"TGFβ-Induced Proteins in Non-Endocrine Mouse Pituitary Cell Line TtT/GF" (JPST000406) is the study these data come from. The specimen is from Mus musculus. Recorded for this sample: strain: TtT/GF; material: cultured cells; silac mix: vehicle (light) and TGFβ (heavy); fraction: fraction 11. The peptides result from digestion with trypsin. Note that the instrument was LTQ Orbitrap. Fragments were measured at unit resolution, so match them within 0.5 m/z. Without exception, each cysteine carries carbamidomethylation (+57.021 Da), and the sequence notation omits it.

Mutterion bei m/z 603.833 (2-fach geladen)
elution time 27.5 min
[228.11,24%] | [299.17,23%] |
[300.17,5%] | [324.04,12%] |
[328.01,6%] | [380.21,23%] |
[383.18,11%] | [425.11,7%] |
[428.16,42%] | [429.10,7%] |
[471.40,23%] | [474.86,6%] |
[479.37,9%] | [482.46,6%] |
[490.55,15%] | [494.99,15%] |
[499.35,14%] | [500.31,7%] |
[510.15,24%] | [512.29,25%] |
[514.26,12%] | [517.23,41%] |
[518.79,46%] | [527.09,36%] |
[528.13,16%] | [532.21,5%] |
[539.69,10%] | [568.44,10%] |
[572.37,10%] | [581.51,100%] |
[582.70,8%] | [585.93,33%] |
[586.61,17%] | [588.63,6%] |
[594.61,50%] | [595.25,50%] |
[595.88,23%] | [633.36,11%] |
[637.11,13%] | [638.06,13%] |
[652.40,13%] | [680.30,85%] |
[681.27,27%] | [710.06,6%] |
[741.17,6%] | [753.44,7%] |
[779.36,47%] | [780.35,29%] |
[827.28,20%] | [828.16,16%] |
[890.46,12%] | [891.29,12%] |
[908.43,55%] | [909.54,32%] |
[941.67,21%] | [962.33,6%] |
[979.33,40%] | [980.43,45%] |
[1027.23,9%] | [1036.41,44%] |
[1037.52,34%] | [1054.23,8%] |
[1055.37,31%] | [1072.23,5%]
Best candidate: NLAEYVK(+6)DSR(+6)
P(correct): 80%
Lower-ranked matches: NLAEVYK(+6)DSR(+6) (15%)
Neutral mass: 1205.651 Da
Annotated peaks for the first candidate: b2 at 228.11; b3 at 299.17; y3 at 383.18; b4 at 428.16; b4 iso1 at 429.10; y4 at 517.23; prec-18^2+ at 594.61; y6 at 779.36; y6 iso1 at 780.35; y7-18 at 890.46; y7 at 908.43; y7 iso1 at 909.54; y8 at 979.33